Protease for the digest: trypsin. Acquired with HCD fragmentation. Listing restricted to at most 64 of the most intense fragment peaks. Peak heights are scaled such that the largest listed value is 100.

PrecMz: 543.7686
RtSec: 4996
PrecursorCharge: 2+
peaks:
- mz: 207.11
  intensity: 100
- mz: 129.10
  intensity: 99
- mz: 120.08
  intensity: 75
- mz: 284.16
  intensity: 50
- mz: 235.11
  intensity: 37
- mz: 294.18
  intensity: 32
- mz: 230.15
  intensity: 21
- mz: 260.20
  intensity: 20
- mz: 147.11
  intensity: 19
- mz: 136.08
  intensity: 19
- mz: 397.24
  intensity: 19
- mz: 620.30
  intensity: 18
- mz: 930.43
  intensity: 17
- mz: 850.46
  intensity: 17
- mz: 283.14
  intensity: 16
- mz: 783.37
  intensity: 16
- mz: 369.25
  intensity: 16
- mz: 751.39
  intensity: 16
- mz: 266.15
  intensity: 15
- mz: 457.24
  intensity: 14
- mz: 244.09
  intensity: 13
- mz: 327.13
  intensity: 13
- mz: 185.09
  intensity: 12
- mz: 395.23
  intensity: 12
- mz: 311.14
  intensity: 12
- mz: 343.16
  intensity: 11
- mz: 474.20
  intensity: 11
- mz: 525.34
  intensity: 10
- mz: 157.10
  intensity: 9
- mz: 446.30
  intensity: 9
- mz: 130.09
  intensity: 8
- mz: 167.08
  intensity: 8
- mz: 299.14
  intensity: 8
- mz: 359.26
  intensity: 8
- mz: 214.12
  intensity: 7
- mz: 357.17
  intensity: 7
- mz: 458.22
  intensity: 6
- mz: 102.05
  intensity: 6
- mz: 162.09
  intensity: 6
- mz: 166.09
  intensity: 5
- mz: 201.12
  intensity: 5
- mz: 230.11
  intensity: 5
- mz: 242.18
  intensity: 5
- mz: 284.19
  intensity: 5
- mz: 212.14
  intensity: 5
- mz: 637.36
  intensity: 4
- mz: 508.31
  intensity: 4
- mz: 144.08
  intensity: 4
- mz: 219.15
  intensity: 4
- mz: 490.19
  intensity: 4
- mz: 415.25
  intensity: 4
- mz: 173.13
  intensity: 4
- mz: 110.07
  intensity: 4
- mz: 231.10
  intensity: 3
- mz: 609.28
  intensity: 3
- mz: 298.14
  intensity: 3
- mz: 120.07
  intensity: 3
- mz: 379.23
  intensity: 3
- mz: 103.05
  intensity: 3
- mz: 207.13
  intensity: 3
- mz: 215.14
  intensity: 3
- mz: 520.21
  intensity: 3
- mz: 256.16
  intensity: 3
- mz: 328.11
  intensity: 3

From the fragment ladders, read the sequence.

Precursor m/z 543.7686, charge 2+, neutral mass 1085.523 Da.

Here is the y series, read from the C-terminus and starting from water plus a proton (19.018):
y1 147.11: +128.09 = K
y2 294.18: +147.07 = F
y3 457.24: +163.06 = Y
y4 620.30: +163.06 = Y
y5 783.37: +163.07 = Y
y6 930.43: +147.06 = F
Spacing between the final y ion and MH+: 156.10 = possibly R, or G + V

Reading, N- to C-terminus: {156.10}FYYYFK (unresolved stretches are given as masses).

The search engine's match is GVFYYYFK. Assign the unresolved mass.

GV accounts for the 156.10 gap (calc. 156.090).
Peptide mass: 1085.522 Da (calculated).

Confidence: confident
Matched peaks: a2+ = 129.10; F immonium = 120.08; y2+ = 294.18; y1+ = 147.11; Y immonium = 136.08; y4+ = 620.30; y6+ = 930.43; y5+ = 783.37; y3+ = 457.24; int FYY = 474.20; b2+ = 157.10; y1-NH3+ = 130.09